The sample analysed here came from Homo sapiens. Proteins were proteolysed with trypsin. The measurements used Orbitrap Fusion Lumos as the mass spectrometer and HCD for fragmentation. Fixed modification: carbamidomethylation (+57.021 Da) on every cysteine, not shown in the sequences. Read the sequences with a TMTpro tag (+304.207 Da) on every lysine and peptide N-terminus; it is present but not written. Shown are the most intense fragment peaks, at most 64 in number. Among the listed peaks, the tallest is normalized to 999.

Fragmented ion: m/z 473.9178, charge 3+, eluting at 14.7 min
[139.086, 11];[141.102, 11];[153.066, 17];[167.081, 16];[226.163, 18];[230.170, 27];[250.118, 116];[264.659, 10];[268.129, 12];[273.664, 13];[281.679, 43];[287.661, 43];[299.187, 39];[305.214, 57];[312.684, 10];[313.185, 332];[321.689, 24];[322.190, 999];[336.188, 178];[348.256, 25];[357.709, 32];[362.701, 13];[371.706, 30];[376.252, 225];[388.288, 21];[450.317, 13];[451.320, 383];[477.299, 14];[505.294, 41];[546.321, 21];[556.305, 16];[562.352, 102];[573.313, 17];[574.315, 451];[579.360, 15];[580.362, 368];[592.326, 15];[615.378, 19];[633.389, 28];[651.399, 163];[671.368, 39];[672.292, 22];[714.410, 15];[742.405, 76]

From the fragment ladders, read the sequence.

The precursor ion (m/z 473.9178, charge 3+) has a neutral mass of 1418.732 Da.

y series (read from the C-terminus; start 19.018, water plus a proton):
y1 451.320: +432.302 = K(+304.21)
y2 580.362: +129.042 = E
y3 651.399: +71.037 = A
End of the y ladder to MH+: 768.34 = an unread stretch

With a proton (1.007) as the starting point, the b ladder from the N-terminus reads:
b1 376.252: +375.245 = A with the terminal +304.21
b2 505.294: +129.042 = E
b3 672.292: +166.998 = S(+79.97)

Given the precursor mass, the b ion at 672.292 and the y ion at 651.399 break bonds that are 97.06 apart: P

matched_peptide = AES[Phospho]PAEK; calculated_mass = 1418.730 Da.

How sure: near certain
What each peak is:
m/z 451.320: y1 +K
m/z 226.163: y1++
m/z 580.362: y2 +E
m/z 651.399: y3 +A
m/z 376.252: b1 +A
m/z 505.294: b2 +E
m/z 672.292: b3 +S[Phospho]
m/z 562.352: y2-H2O
m/z 281.679: y2-H2O++
m/z 633.389: y3-H2O
m/z 574.315: b3-H3PO4
m/z 671.368: b4-H3PO4
m/z 742.405: b5-H3PO4
m/z 348.256: a1
m/z 477.299: a2
m/z 305.214: intact tag